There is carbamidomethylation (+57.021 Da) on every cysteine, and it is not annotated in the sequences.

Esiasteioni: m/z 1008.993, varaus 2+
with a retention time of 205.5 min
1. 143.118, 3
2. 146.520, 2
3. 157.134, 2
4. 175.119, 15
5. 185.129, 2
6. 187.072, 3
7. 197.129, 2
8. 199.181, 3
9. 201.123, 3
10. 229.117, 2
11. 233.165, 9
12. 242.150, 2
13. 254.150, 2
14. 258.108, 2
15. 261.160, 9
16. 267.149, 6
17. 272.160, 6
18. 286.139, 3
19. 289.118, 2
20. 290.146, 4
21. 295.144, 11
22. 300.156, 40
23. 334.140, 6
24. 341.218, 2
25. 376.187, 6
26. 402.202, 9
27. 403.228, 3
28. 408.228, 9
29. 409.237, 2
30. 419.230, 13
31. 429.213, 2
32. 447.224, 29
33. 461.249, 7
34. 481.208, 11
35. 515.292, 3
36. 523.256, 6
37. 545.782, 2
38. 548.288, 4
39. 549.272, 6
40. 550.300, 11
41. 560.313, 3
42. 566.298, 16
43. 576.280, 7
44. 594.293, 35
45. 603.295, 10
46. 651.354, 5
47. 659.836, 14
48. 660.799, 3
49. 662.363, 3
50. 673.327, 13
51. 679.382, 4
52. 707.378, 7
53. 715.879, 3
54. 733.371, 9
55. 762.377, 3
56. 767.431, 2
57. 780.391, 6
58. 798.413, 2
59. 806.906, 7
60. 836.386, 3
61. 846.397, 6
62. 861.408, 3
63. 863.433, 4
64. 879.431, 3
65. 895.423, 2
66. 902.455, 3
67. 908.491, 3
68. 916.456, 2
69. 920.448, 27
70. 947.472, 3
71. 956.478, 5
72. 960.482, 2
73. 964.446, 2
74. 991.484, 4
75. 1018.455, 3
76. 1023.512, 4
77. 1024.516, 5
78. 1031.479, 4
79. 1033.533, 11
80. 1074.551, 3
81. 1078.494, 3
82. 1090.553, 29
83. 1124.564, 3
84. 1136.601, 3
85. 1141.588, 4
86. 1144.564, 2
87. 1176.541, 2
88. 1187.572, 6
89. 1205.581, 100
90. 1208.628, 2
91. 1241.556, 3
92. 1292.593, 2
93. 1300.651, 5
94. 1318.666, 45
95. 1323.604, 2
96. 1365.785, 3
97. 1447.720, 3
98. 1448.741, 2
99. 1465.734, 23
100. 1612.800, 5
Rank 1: unassigned
Measured neutral mass: 2015.971 Da

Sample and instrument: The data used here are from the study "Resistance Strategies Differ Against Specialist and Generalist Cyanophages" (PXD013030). Conditions of this sample: organism: Synechococcus; treatment: cyanophage infection. Enzyme used for proteolysis: trypsin. Instrument and fragmentation method: Q Exactive, HCD.